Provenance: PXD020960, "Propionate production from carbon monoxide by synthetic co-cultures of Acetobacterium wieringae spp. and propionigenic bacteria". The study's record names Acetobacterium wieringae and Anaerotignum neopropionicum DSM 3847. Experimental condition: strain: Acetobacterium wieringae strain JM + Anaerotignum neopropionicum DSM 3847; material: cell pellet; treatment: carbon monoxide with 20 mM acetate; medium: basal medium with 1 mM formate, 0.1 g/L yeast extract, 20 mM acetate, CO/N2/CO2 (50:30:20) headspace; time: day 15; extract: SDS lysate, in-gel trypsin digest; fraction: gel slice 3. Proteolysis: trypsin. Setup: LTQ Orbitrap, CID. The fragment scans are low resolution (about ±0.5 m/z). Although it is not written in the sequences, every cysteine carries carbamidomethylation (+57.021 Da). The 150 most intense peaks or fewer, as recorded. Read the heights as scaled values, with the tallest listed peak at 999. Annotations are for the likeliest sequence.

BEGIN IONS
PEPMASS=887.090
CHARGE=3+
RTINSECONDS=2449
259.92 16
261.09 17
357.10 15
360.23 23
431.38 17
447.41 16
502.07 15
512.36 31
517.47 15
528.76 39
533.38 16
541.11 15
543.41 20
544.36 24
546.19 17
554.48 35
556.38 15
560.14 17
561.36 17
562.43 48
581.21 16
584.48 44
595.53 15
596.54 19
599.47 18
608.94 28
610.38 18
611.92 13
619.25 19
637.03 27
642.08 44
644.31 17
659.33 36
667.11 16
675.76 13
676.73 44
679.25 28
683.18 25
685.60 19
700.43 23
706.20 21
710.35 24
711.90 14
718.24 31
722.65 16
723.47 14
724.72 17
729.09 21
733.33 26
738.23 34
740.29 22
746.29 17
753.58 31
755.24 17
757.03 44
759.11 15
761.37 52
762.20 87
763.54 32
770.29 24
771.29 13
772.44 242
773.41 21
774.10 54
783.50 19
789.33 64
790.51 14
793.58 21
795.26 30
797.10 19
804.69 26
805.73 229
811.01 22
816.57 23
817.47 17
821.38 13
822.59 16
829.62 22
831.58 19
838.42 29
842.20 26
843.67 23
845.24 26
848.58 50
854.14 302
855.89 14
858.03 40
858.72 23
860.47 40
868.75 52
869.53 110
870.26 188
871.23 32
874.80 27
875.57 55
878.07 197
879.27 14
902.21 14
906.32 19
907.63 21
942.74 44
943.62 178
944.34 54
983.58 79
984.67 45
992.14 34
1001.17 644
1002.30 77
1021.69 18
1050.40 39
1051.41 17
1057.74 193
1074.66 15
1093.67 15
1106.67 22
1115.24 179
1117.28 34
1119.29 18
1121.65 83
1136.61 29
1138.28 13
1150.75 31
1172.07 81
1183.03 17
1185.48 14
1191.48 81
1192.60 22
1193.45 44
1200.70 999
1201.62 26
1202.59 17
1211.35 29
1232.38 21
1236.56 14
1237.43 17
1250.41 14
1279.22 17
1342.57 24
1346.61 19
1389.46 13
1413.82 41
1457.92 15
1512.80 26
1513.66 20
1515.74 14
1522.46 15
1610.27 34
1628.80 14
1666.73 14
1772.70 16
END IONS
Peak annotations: 1200.70 = y23++, 1001.17 = y19++, 854.14 = y24+++, 772.44 = y8, 805.73 = y16++, 878.07 = y17-H2O++, 1057.74 = y20++, 870.26 = b8-NH3, 1115.24 = y21++ or b20++, 943.62 = y18++, 869.53 = b8-H2O, 762.20 = y15++, 1121.65 = y11, 1172.07 = y22++, 562.43 = y6, 1050.40 = b9, 659.33 = b6, 871.23 = b8-NH3 isotope, 1150.75 = b21++, 838.42 = b15++, 733.33 = y14++, 544.36 = y6-H2O, 360.23 = y4, 773.41 = y8 isotope, 1051.41 = b9 isotope
Likeliest peptide: VCGNDIDIYSGNDDHVLPIMAVGGK
Probability correct: 0.99
Calculated mass: 2658.2418 Da
Explained intensity: 56%
Bond coverage: 14 of 24
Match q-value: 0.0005
Organism: Acetobacterium wieringae
Measured neutral mass: 2658.248 Da